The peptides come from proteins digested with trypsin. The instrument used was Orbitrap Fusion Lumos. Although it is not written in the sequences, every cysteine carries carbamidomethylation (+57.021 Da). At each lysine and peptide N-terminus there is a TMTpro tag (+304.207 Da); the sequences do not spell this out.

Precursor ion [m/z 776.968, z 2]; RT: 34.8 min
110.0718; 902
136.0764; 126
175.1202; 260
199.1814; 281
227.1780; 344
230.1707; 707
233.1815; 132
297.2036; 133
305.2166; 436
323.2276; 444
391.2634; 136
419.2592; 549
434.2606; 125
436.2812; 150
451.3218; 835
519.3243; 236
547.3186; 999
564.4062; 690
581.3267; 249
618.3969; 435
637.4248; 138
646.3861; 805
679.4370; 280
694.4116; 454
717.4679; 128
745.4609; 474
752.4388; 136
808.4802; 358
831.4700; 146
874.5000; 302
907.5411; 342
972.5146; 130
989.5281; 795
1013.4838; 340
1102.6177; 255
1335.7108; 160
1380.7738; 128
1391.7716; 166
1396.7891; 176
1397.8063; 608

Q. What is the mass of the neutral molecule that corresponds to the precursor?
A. Take the m/z, subtract 1.00728, multiply what remains by 2, and you get 1551.921 Da.

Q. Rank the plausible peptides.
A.
1. NQVVEDLK (very high)

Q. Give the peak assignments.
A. b2 = 547.32, y1 = 451.32, b3 = 646.39, b6 = 989.53, y2 = 564.41, b1 = 419.26, b4 = 745.46, intact tag = 305.22, a3 = 618.40, y4 = 808.48, y5 = 907.54, b5 = 874.50, y3 = 679.44, b7 = 1102.62, a2 = 519.32, a1 = 391.26

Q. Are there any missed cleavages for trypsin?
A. Count: 0.

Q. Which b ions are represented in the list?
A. b1, b2, b3, b4, b5, b6 and b7.